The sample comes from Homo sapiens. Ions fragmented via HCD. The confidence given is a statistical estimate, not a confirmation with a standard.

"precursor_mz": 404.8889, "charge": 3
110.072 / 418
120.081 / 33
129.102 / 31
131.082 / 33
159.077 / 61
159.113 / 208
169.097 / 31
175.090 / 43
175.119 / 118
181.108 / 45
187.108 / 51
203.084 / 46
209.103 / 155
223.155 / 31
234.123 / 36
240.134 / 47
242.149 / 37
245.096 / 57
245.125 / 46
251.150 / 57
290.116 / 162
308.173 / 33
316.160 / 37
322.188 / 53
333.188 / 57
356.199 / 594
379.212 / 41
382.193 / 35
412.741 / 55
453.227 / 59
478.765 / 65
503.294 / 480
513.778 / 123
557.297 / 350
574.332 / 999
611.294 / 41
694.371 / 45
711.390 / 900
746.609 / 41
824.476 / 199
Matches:
* VSAMLHAVAASR (prob. 99%)
Modified residues: none
Elemental formula: C51H89N17O15S
Calculated mass: 1211.6445 Da
Mass error: +0.3 ppm
Matched intensity: 94%
Bonds covered: 8 of 11
Organism: Homo sapiens
Order not shown by the fragments: A3-M4, V8-A9, A10-S11
Marked peaks:
m/z 175.119: y1
m/z 333.188: y3
m/z 503.294: y5
m/z 574.332: y6
m/z 711.390: y7
m/z 356.199: y7++
m/z 824.476: y8
m/z 412.741: y8++
m/z 513.778: y10++
m/z 557.297: y11++
m/z 187.108: b2
m/z 245.125: y2-NH3
m/z 316.160: y3-NH3
m/z 169.097: b2-H2O
m/z 240.134: b3-H2O
m/z 159.113: a2
m/z 131.082: internal SA-CO
m/z 159.077: internal SA
m/z 175.090: internal AM-CO
m/z 181.108: internal HA-CO
m/z 203.084: internal AM
m/z 209.103: internal HA
m/z 223.155: internal LH-CO
m/z 242.149: internal AVA
m/z 251.150: internal LH
m/z 290.116: internal SAM
m/z 308.173: internal HAV
m/z 322.188: internal LHA
m/z 379.212: internal HAVA
m/z 382.193: internal MLH
m/z 453.227: internal AMLH
m/z 110.072: imm H